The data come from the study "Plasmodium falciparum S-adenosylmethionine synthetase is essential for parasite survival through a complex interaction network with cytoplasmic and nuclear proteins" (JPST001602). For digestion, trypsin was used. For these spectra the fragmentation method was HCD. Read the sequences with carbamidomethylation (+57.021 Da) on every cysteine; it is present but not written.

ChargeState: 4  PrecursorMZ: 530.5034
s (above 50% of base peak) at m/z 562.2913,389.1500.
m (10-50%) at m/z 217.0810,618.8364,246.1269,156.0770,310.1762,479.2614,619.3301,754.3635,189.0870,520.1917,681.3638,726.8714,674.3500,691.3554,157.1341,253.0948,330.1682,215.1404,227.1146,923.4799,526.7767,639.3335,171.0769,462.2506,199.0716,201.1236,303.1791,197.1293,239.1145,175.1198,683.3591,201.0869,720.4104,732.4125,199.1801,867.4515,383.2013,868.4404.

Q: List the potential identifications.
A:
  CLDMFSELAENKENYKK, probability 99%

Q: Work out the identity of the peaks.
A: 562.2913 (y9++); 389.1500 (b3); 217.0810 (int(SE)); 618.8364 (y10++); 246.1269 (a2); 189.0870 (int(SE-CO)); 520.1917 (b4); 681.3638 (y5); 726.8714 (y12++); 674.3500 (y11-H2O++); 330.1682 (int(SEL)); 923.4799 (y7); 526.7767 (y8++); 462.2506 (y7++); 199.0716 (int(SE-H2O)); 683.3591 (y11++); 201.0869 (int(AE))
Looks chimeric with: ILHDIQLDDTIYK (3+, m/z 529.62): 310.1762 (y2); 479.2614 (b4); 639.3335 (y5); 720.4104 (b6); 754.3635 (y6); 867.4515 (y7)